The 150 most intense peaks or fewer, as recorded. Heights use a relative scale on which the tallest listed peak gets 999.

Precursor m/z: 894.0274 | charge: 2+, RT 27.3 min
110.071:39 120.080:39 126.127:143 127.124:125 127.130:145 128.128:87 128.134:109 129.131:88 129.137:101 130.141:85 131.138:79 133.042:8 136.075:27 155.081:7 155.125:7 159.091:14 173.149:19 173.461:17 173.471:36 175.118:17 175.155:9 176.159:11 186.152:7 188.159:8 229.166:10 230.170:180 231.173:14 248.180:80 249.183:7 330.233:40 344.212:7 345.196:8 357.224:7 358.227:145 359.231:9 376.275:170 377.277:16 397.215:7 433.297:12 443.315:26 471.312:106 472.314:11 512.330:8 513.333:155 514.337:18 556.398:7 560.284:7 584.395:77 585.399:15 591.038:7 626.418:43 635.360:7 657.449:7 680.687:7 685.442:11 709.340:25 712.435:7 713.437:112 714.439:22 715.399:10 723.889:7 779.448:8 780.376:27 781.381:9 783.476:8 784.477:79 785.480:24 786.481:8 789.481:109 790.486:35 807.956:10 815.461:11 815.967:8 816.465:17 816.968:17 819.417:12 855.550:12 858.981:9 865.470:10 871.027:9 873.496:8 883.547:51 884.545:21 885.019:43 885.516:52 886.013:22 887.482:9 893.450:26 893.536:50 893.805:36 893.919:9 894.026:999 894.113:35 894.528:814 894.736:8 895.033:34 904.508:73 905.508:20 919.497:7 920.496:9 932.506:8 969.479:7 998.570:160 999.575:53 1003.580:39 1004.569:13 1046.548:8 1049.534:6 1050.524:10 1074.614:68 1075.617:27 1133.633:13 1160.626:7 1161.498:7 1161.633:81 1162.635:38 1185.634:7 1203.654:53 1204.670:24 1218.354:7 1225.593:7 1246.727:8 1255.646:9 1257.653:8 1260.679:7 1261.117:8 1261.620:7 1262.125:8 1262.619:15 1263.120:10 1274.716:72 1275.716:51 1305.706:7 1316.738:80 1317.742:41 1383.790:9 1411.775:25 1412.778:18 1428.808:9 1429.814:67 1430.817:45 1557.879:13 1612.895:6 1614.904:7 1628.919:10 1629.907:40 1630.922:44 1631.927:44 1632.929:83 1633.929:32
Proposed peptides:
1. (tmt)-QILEAVDYLHK(tmt) (confidence 0.99)
PTMs: a TMT 6/10/11-plex tag on the N-terminus and a TMT 6/10/11-plex tag on K11
Elemental formula: C77[13C]8H137N17[15N]2O22
Calculated mass: 1786.0395 Da
Precursor error: +0.4 ppm
Intensity explained: 82%
Bond coverage: 10 of 10
Source protein: calcium/calmodulin-dependent protein kinase (CTHT_0057770, G0SCM6)
Neutral mass: 1786.040 Da
Order not shown by the fragments: none
Fragment ions: [(894.026, "precursor 2+"), (894.528, "precursor 2+ iso1"), (230.170, "whole tag"), (376.275, "y1"), (998.570, "b7"), (513.333, "y2"), (358.227, "b1"), (127.130, "reporter ion"), (126.127, "reporter ion"), (127.124, "reporter ion"), (713.437, "b4"), (789.481, "y4"), (128.134, "reporter ion"), (471.312, "b2"), (129.137, "reporter ion"), (129.131, "reporter ion"), (128.128, "reporter ion"), (130.141, "reporter ion"), (1161.633, "b8"), (1316.738, "y9"), (784.477, "b5"), (131.138, "reporter ion"), (584.395, "b3"), (904.508, "y5"), (1274.716, "b9"), (1074.614, "y7"), (1429.814, "y10"), (1203.654, "y8"), (999.575, "b7 iso1"), (885.516, "precursor-NH3 2+"), (1275.716, "b9 iso1"), (883.547, "b6"), (1430.817, "y10 iso1"), (626.418, "y3"), (885.019, "precursor-H2O 2+"), (1317.742, "y9 iso1"), (330.233, "a1"), (110.071, "immonium H"), (1003.580, "y6"), (1162.635, "b8 iso1"), (790.486, "y4 iso1"), (895.033, "precursor 2+ iso2"), (136.075, "immonium Y"), (1075.617, "y7 iso1"), (443.315, "a2"), (1411.775, "b10"), (785.480, "b5 iso1"), (714.439, "b4 iso1"), (886.013, "precursor-NH3 2+ iso1"), (884.545, "b6 iso1"), (905.508, "y5 iso1"), (1412.778, "b10 iso1"), (514.337, "y2 iso1"), (377.277, "y1 iso1"), (585.399, "b3 iso1"), (231.173, "whole tag iso1"), (1133.633, "a8"), (855.550, "a6"), (472.314, "b2 iso1"), (685.442, "a4"), (887.482, "y5-NH3"), (359.231, "b1 iso1"), (1246.727, "a9"), (786.481, "b5 iso2"), (556.398, "a3"), (1185.634, "y8-H2O")]

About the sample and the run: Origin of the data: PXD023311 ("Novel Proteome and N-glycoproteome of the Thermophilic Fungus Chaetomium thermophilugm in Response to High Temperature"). This sample is of Thermochaetoides thermophila origin. Recorded for this sample: strain: CGMCC 3.17990; material: mycelium; medium: CCM medium; time: 3 days growth; temperature: 30, 50 and 55 °C mixed in one TMT set; fraction: 9. Protein cleavage by trypsin. Acquisition: HCD on Q Exactive Plus.